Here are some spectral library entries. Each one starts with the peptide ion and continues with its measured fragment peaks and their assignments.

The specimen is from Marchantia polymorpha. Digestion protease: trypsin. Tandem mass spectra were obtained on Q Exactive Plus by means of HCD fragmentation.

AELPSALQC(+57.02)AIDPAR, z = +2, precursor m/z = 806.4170
#1 120.081 10.2
#2 129.102 13.2
#3 136.076 16.5
#4 143.118 35.6
#5 147.112 11.0
#6 173.092 11.5 (a2+)
#7 175.118 16.9 (y1+)
#8 199.144 21.9
#9 201.087 50.1 (b2+)
#10 215.103 13.0
#11 250.118 11.3
#12 256.129 11.8 (int. PSA)
#13 298.140 11.0
#14 312.228 19.1
#15 314.170 13.6 (b3+)
#16 316.150 11.3
#17 328.185 14.5
#18 343.208 66.4 (y3+)
#19 458.236 15.0 (y4+)
#20 649.829 100.0 (y12++)
#21 706.373 22.1 (y13++)
#22 720.835 31.9
#23 750.900 10.8
#24 794.417 10.8
#25 802.388 25.9 (y7+)
#26 818.428 13.1
#27 929.992 13.9
#28 930.453 30.8 (y8+)
#29 956.445 11.9
#30 994.512 11.9
#31 1043.528 23.3 (y9+)
#32 1065.490 17.4
#33 1066.509 10.3
#34 1114.572 13.1 (y10+)
#35 1200.628 17.7
#36 1201.616 19.8
#37 1212.566 22.8
#38 1298.654 47.9 (y12+)
#39 1343.592 11.0
#40 1440.655 12.9
Match probability: 0.90